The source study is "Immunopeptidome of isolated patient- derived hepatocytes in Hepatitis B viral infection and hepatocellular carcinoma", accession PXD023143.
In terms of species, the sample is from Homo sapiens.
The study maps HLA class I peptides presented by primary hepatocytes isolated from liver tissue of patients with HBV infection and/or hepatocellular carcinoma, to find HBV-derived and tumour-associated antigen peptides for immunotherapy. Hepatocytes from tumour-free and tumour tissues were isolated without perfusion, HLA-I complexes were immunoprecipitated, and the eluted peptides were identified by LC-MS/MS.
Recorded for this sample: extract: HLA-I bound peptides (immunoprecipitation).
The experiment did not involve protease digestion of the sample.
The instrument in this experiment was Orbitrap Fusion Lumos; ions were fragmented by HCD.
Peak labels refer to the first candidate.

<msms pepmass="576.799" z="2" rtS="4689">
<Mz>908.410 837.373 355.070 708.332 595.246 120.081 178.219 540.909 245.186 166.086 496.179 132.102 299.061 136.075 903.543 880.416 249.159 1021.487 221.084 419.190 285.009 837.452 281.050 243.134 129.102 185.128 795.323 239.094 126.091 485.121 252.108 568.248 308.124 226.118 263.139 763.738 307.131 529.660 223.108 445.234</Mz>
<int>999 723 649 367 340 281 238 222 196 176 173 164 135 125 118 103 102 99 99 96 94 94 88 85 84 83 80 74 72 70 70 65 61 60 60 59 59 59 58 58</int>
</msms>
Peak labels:
b_8 908.410
b_7 837.373
b_6 708.332
b_5 595.246
y_2 245.186
b_4 496.179
y_1 132.102
a_8 880.416
b_9 1021.487
b_7++ 419.190
internal LE 243.134
internal AL 185.128
b_2 252.108
Interpretation: NHDEVLEALL (almost certain, 99%)
PTMs: none; Monoisotopic mass: 1151.5823 Da; Explained intensity: 51%; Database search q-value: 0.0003; Protein match: Ankyrin repeat and SOCS box protein 2 (ASB2, Q96Q27); Position in protein: 380-389; Organism: Homo sapiens; Neutral mass: 1151.583 Da; Stretches of unproven order: N1-H2, D3-E4